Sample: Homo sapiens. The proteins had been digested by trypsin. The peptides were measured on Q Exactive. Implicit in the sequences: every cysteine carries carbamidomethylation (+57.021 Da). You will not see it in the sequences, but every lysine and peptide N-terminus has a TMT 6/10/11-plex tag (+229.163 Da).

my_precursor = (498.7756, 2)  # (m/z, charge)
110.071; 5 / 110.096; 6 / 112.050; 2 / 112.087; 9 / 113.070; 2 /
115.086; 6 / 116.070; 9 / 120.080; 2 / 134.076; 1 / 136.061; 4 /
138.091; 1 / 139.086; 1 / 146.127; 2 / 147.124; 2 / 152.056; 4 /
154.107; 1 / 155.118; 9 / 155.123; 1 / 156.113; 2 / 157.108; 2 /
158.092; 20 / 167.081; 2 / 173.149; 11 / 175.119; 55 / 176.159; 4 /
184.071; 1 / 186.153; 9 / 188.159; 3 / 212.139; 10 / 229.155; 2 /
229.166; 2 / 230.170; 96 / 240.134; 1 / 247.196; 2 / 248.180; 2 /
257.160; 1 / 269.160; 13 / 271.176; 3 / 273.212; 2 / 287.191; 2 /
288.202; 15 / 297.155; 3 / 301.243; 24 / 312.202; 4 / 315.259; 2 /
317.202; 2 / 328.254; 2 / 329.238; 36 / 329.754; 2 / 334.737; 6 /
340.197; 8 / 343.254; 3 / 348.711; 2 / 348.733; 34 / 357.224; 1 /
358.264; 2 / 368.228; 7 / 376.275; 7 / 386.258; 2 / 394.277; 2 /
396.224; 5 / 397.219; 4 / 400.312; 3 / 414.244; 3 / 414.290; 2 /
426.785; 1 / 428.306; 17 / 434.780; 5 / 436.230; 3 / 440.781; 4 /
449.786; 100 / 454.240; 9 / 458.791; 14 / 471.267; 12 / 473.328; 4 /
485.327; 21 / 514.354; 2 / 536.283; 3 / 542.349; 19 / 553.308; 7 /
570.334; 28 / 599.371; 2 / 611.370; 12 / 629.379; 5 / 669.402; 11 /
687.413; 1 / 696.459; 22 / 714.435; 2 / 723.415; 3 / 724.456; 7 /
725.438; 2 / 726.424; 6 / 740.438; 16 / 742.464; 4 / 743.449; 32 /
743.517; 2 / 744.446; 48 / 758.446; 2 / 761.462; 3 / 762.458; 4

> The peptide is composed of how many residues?
Its length is 7 residues.

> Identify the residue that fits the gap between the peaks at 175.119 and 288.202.
The match is leucine or isoleucine (L/I): gap 113.083, residue mass 113.084.

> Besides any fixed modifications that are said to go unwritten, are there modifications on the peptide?
Yes, the peptide carries phosphorylation on S5.

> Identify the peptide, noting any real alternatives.
VVGGS(+79.97)LR 0.99

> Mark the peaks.
- imm(R-17), 112.087
- y1-18, 157.108
- y1-17, 158.092
- y1, 175.119
- tag ion, 230.170
- y2-17, 271.176
- y2, 288.202
- a1, 301.243
- b1, 329.238
- y3-98, 357.224
- a2, 400.312
- y4-98, 414.244
- b2, 428.306
- prec-98^2+, 449.786
- y5-98, 471.267
- b3, 485.327
- a4, 514.354
- b4, 542.349
- y6-98, 570.334
- b5-98, 611.370
- b6-98, 724.456